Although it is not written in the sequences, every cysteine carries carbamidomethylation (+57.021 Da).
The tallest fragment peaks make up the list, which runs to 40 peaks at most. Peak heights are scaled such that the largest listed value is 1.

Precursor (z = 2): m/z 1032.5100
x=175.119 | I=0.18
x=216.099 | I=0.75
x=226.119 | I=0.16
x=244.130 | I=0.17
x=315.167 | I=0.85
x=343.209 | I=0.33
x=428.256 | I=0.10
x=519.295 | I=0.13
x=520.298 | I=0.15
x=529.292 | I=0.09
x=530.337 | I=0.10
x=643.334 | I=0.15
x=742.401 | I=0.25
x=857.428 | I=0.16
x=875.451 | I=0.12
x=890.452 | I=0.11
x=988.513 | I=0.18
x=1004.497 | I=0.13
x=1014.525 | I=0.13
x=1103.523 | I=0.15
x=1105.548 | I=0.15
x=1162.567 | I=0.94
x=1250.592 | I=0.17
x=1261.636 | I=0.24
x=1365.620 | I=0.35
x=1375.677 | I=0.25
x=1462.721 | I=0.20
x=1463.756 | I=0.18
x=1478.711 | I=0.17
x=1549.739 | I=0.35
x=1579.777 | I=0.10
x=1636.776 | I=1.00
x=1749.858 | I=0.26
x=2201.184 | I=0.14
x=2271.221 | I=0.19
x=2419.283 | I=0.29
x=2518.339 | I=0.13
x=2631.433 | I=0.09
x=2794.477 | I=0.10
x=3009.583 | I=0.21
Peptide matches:
#1 GSVALSSSNVGTFDVNWPAR: firm
Modifications: none
Share of listed intensity explained: 60%
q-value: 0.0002
From protein: Peroxiredoxin OsmC (osmC, A0ABY3Z6D7)
Protein positions: 20-39
Organism: Streptomyces rimosus
Neutral mass: 2063.005 Da
Order not shown by the fragments: G1-V3, P18-A19
Marked peaks:
175.12: y1
226.12: b3-H2O
244.13: b3
315.17: b4
343.21: y3
428.26: b5
529.29: y4
643.33: y5
742.40: y6
857.43: y7
1004.50: y8
1105.55: y9
1162.57: y10
1261.64: y11
1375.68: y12
1462.72: y13
1549.74: y14
1636.78: y15
1749.86: y16

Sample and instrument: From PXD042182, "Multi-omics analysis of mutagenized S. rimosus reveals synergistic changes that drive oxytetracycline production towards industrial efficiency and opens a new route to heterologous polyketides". Sample organism: Streptomyces rimosus subsp. rimosus. Recorded for this sample: material: cells. Enzymatic digestion was performed using trypsin. Recorded on Q Exactive HF. Note that fragments of known charge are reported as if singly charged.